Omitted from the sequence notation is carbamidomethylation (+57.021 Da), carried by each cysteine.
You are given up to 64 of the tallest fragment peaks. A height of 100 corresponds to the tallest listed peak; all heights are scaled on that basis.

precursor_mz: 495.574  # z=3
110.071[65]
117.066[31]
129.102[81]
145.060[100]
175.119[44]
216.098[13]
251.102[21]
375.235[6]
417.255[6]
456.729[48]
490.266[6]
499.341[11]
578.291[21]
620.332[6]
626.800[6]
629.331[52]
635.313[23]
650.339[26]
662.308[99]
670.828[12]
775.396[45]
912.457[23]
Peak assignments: 175.119: y1 +R | 375.235: y3 +SI | 490.266: y4 +D | 662.308: y6 +GD | 775.396: y7 +I | 912.457: y8 +H | 456.729: y8++ | 578.291: y11++ +GSV | 635.313: y12++ +N | 670.828: y13++ +A | 145.060: b2 +SG | 216.098: b3 +A | 626.800: y12-NH3++ | 117.066: a2 | 110.071: immonium H
Candidate peptides:
1) SGANGSVHIGDDSIR 0.99
Modifications: none; Chemical formula: C59H97N21O24; Calculated monoisotopic mass: 1483.7015 Da; Bond coverage: 9 of 14; Source protein: Polyhydroxyalkanoic acid system protein (PP_5010, Q88D18); Protein positions: 68-82; Organism: Pseudomonas putida; Neutral mass: 1483.700 Da; Order not shown by the fragments: S1-G2, G5-V7, G10-D11, S13-I14

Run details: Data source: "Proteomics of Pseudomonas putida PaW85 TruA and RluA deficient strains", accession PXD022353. The sample is from Pseudomonas putida KT2440. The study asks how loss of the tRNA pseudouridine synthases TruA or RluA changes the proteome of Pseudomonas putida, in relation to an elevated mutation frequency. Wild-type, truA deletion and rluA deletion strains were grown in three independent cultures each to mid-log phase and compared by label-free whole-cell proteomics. The sample: strain: PaW85 (KT2440 isogenic); material: whole cells; genotype: truA deletion; medium: M9 glucose + casamino acids; time: mid-log phase. The enzyme used for digestion was trypsin. The experiment used LTQ Orbitrap XL as its mass spectrometer.